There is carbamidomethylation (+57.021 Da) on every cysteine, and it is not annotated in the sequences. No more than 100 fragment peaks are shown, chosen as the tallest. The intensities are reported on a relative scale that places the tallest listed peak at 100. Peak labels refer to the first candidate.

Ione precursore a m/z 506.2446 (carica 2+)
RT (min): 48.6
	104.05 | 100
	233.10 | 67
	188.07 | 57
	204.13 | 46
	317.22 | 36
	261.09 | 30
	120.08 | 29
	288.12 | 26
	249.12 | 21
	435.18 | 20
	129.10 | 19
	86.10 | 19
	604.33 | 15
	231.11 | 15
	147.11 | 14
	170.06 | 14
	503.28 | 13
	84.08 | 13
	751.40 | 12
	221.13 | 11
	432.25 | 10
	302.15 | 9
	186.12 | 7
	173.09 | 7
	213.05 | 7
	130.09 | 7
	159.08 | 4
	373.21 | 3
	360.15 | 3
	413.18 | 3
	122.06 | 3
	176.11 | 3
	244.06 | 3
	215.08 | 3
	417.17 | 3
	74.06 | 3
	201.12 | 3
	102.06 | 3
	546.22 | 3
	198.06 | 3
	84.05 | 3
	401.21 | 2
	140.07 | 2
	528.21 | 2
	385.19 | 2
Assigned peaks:
m/z 147.11: y1 +K
m/z 204.13: y2 +G
m/z 317.22: y3 +I
m/z 432.25: y4 +D
m/z 503.28: y5 +A
m/z 604.33: y6 +T
m/z 751.40: y7 +F
m/z 261.09: b2 +ME
m/z 129.10: y1-H2O
m/z 130.09: y1-NH3
m/z 186.12: y2-H2O
m/z 233.10: a2
m/z 173.09: internal-TA
m/z 221.13: internal-FT-CO
m/z 231.11: internal-FT-H2O
m/z 249.12: internal-FT
m/z 288.12: internal-TAD
m/z 435.18: internal-FTAD
m/z 74.06: Imm-T
m/z 84.05: Imm-E-H2O
m/z 84.08: Imm-K-NH3
m/z 86.10: Imm-L/I
m/z 102.06: Imm-E
m/z 104.05: Imm-M
m/z 120.08: Imm-F
Candidates, best first: {"MEFTADIGK": 0.99}
Formula: C44H70N10O15S | Bond coverage: 7 of 8 | Measured neutral mass: 1010.475 Da | Order not shown by the fragments: M1-E2

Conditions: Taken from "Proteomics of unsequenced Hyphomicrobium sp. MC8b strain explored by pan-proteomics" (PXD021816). Source organism: Hyphomicrobium sp. MC8b. Digestion of the proteins employed trypsin. The instrument in this experiment was Q Exactive HF.